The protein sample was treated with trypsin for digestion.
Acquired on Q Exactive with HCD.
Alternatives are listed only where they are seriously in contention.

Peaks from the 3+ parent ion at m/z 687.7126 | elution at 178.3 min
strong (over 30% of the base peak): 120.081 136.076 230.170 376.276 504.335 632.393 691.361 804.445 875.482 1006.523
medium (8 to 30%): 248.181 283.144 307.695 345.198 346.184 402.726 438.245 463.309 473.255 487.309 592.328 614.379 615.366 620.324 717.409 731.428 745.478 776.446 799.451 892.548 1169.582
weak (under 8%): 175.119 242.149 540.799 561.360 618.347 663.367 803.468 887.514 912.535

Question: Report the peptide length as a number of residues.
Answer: Its length is 13 residues.

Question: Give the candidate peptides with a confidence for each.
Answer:
- (tmt)-DQFALAMYFIQQK(tmt) 0.99

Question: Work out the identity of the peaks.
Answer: 875.482 -> b6; 691.361 -> b4; 376.276 -> y1; 804.445 -> b5; 136.076 -> imm Y; 504.335 -> y2; 1006.523 -> b7; 230.170 -> intact tag; 632.393 -> y3; 120.081 -> imm F; 620.324 -> b3; 615.366 -> y3-17; 745.478 -> y4; 487.309 -> y2-17; 473.255 -> b2; 892.548 -> y5; 1169.582 -> b8; 614.379 -> y3-18; 592.328 -> a3; 776.446 -> a5; 345.198 -> b1; 663.367 -> a4; 242.149 -> internal-IQ